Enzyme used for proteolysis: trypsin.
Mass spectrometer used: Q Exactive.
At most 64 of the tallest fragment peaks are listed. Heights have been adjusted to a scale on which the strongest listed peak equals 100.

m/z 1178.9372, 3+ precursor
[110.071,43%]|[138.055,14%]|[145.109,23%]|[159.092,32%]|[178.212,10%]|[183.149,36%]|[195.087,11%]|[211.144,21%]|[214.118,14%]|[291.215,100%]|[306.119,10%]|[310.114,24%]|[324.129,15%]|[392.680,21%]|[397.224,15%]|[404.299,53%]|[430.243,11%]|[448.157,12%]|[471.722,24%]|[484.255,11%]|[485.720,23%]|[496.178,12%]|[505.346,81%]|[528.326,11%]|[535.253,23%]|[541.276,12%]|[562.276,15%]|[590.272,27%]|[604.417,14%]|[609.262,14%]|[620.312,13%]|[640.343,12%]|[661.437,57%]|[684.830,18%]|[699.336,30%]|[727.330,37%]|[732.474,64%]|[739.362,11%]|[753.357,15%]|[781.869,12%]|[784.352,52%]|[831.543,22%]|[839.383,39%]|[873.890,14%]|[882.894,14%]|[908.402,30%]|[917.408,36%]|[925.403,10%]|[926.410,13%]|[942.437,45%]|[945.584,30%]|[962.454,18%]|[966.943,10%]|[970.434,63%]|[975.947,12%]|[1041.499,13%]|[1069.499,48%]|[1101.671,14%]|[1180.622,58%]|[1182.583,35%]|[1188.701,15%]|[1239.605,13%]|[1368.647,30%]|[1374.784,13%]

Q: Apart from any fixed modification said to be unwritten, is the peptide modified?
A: Yes. Modification list: an iTRAQ 4-plex tag on the N-terminus, carbamidomethylation on C4 and an iTRAQ 4-plex tag on K31.

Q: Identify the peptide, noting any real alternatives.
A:
#1 [iTRAQ4plex]-PTSC[Carbamidomethyl]HGWVLGEHGDSSVPIWSGVNVAGVTLK[iTRAQ4plex] (confidence 99%)

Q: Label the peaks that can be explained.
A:
ion	m/z
Imm-H	110.071
whole tag	145.109
Imm-W	159.092
int(PI-CO)	183.149
int(HG)	195.087
int(PI)	211.144
int(VN)	214.118
y1	291.215
int(GEH-H2O)	306.119
int(HGD)	310.114
int(GEH)	324.129
b6++	392.680
int(PIW)	397.224
y2	404.299
b3	430.243
int(PIWS)	484.255
b7++	485.720
y3	505.346
b8++	535.253
int(PIWSG)	541.276
a4	562.276
b4	590.272
y4	604.417
b10++	620.312
int(PIWSGV)	640.343
y5	661.437
b11++	684.830
a5	699.336
b5	727.330
y6	732.474
b12++	753.357
b13++	781.869
b6	784.352
y7	831.543
b14++	839.383
b15-H2O++	873.890
b15++	882.894
b16-H2O++	917.408
b16++	926.410
a7	942.437
y8	945.584
b17-H2O++	966.943
b7	970.434
b17++	975.947
a8	1041.499
b8	1069.499
y10	1101.671
b9	1182.583
y11	1188.701
b10	1239.605
b11	1368.647
y12	1374.784